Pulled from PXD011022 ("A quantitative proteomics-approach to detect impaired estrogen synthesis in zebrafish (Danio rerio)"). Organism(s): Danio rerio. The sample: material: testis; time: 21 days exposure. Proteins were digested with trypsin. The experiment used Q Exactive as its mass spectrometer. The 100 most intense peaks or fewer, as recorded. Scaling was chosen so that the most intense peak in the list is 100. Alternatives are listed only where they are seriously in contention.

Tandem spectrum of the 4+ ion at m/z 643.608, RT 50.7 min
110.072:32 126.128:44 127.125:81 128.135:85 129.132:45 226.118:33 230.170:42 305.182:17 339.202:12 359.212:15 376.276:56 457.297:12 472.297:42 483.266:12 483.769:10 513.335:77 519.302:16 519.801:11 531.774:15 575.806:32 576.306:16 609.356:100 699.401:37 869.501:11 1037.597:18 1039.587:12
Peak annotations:
- y1, 376.276
- y2, 513.335
- y4, 699.401
- y6, 869.501
- y8, 1037.597
- y8^2, 519.302
- b1, 359.212
- b2, 472.297
- b3, 609.356
- b3^2, 305.182
- b6^2, 483.266
- b8^2, 575.806
- b7-17^2, 531.774
- int(PAG), 226.118
- int(AVPA), 339.202
- imm H, 110.072
- whole tag, 230.170
- reporter ion, 126.128
- reporter ion, 127.125
- reporter ion, 128.135
- reporter ion, 129.132
- b6^2 13C, 483.769
- y8^2 13C, 519.801
- b8^2 13C, 576.306
Best hit: [+229.1629]-ELHLENNALTAVPAGLADHK[+229.1629]
Posterior probability: 0.99
Mods: a TMT 6/10/11-plex tag on the N-terminus and a TMT 6/10/11-plex tag on K20
Molecular formula: C108[13C]8H189N29[15N]2O34
Cleavages seen: 10 of 19
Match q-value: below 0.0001
From protein: Decorin (dcn, Q803T1)
Residues: 285-304
Species: Danio rerio
Order not fixed by the main ion series: L4-N6, N7-A8, L9-V12, P13-A14, G15-L16, A17-D18